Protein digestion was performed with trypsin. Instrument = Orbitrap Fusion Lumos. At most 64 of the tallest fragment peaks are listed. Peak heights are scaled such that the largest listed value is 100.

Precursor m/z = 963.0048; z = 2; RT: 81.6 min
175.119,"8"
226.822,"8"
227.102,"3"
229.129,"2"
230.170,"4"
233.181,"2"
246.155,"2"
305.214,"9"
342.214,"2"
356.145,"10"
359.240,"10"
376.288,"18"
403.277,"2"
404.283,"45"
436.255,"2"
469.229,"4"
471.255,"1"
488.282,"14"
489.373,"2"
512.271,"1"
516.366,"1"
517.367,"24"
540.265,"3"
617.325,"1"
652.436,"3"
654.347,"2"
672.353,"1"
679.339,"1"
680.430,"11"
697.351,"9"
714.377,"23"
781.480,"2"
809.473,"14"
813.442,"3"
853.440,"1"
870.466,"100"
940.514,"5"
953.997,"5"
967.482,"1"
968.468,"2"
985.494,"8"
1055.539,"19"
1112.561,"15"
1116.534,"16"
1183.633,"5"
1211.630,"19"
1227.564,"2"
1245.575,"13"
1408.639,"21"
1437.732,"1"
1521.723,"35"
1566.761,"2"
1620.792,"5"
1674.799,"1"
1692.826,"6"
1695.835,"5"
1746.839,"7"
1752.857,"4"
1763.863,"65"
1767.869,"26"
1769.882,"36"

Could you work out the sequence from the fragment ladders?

Precursor: m/z 963.0048; charge: 2+; neutral mass: 1923.995 Da.

Beginning at water plus a proton (19.018), read the y ions from the C-terminus:
y1 175.119: +156.101 = R
y2 246.155: +71.036 = A
y3 359.240: +113.085 = L/I
y4 488.282: +129.042 = E
y5 617.325: +129.043 = E
y6 714.377: +97.052 = P
y7 813.442: +99.065 = V
y8 870.466: +57.024 = G
y9 985.494: +115.028 = D
y10 1116.534: +131.040 = M
y11 1245.575: +129.041 = E
y12 1408.639: +163.064 = Y
y13 1521.723: +113.084 = L/I
How far from the last y ion to MH+? 403.28 = V with the terminal +304.21

The b ions, taken from the N-terminus, build up from a proton (1.007):
b1 404.283: +403.276 = V with the terminal +304.21
b2 517.367: +113.084 = L/I
b3 680.430: +163.063 = Y
b4 809.473: +129.043 = E
b5 940.514: +131.041 = M
b6 1055.539: +115.025 = D
b7 1112.561: +57.022 = G
b8 1211.630: +99.069 = V
b10 1437.732: +226.102 = possibly E + P (order not shown)
b11 1566.761: +129.029 = E
Step from the last b ion to MH+ less water: 340.23 = an unassigned stretch

The matched sequence, (+304.21)-VLYEMDGVPEELAR, has a theoretical mass of 1923.994 Da. The masses do not tell L from I, so that choice is not read from the ladders.

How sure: 0.99
Identified fragments:
  175.119 y_1
  246.155 y_2
  359.240 y_3
  488.282 y_4
  617.325 y_5
  714.377 y_6
  813.442 y_7
  870.466 y_8
  985.494 y_9
  1116.534 y_10
  1245.575 y_11
  1408.639 y_12
  1521.723 y_13
  404.283 b_1
  517.367 b_2
  680.430 b_3
  809.473 b_4
  940.514 b_5
  1055.539 b_6
  1112.561 b_7
  1211.630 b_8
  1437.732 b_10
  1566.761 b_11
  229.129 y_2-NH3
  342.214 y_3-NH3
  471.255 y_4-NH3
  697.351 y_6-NH3
  853.440 y_8-NH3
  967.482 y_9-H2O
  968.468 y_9-NH3
  1227.564 y_11-H2O
  376.288 a_1
  489.373 a_2
  652.436 a_3
  781.480 a_4
  1183.633 a_8
  953.997 precursor-H2O²⁺
  227.102 int PE
  356.145 int PEE
  469.229 int PEEL
  540.265 int PEELA
  305.214 intact tag